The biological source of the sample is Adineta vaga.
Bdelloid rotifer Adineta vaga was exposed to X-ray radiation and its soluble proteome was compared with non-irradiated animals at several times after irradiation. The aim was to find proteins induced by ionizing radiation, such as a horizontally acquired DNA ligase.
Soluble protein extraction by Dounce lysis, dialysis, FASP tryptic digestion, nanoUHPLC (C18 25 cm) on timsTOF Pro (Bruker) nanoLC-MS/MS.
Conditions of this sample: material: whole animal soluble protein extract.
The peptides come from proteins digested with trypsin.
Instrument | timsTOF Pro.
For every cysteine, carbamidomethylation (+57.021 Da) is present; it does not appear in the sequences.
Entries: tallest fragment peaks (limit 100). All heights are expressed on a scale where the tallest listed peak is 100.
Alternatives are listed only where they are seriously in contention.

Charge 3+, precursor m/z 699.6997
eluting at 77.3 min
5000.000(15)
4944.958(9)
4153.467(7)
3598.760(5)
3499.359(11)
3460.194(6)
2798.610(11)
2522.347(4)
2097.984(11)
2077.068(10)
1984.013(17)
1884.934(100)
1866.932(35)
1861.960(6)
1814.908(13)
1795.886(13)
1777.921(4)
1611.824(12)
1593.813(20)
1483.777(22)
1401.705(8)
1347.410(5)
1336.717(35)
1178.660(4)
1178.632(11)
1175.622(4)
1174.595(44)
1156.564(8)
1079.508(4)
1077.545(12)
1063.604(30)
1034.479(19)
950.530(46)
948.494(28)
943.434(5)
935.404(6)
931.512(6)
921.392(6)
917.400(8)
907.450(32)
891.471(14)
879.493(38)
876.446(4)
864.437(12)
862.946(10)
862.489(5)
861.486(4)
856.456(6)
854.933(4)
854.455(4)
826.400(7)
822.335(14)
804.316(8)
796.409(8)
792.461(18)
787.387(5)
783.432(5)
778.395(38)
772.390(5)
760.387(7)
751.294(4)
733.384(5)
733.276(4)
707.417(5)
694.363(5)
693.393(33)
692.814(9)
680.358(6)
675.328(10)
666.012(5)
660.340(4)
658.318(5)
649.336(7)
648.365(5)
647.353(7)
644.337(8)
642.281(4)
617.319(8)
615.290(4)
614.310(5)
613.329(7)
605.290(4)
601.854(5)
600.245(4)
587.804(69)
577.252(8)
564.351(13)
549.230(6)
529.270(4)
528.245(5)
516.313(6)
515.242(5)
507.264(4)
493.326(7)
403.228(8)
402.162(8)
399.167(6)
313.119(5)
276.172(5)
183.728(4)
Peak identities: {"y18": 1884.934, "y9": 950.530, "y8": 879.493, "y18-H2O": 1866.932, "y13": 1336.717, "y6": 693.393, "y17++": 907.450, "y10": 1063.604, "y14": 1483.777, "y15-H2O": 1593.813, "b10": 1034.479, "y7": 792.461, "y19": 1984.013, "y17-H2O": 1795.886, "y5": 564.351, "y15": 1611.824, "y11": 1178.632, "internal-ASDQ": 402.162, "y14-H2O++": 733.384, "b6": 614.310, "internal-FK": 276.172, "y8-H2O": 861.486, "y13-NH3++": 660.340, "y16-H2O++": 854.933}
Call: LVASDQFGTDLASVEAAFKK
Confidence: confident, 99%
Molecular formula: C94H149N23O31
Calculated monoisotopic mass: 2096.0790 Da
Measured neutral mass: 2096.077 Da
Residues the ladder does not order: S4-D5, G8-T9, A16-K20